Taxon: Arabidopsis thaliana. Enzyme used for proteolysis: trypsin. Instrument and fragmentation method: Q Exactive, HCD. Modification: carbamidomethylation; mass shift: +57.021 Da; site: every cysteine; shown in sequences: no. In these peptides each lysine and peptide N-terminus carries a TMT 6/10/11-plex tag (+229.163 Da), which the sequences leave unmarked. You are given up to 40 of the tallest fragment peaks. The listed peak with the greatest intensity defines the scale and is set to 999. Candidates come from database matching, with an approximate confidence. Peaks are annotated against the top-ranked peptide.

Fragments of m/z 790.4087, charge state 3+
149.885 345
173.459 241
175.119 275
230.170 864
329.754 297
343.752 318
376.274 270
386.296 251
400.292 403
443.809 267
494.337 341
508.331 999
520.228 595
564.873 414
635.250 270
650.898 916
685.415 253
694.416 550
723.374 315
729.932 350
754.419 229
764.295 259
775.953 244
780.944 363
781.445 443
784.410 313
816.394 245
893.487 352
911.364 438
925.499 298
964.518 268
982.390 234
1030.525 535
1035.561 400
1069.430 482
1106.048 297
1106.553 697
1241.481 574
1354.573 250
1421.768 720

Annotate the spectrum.
- 175.119: y1 +R
- 520.228: y4 +QCG
- 635.250: y5 +D
- 764.295: y6 +E
- 911.364: y7 +F
- 982.390: y8 +A
- 1069.430: y9 +S
- 1241.481: y11 +GD
- 1354.573: y12 +L
- 343.752: b2²⁺ +KV
- 400.292: b3²⁺ +I
- 443.809: b4²⁺ +S
- 508.331: b5²⁺ +E
- 564.873: b6²⁺ +L
- 650.898: b8²⁺ +GD
- 694.416: b9²⁺ +S
- 729.932: b10²⁺ +A
- 925.499: b13²⁺ +FED
- 685.415: b9-H2O²⁺
- 784.410: prec-H2O³⁺
- 230.170: intact tag

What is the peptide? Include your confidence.
1) KVISELGDSAFEDQCGR, very high, 99%

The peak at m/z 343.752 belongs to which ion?
The peak at m/z 343.752 comes from b2²⁺, that is, the first 2 residues (KV), charge 2+.

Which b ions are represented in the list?
b2, b3, b4, b5, b6, b8, b9, b10 and b13.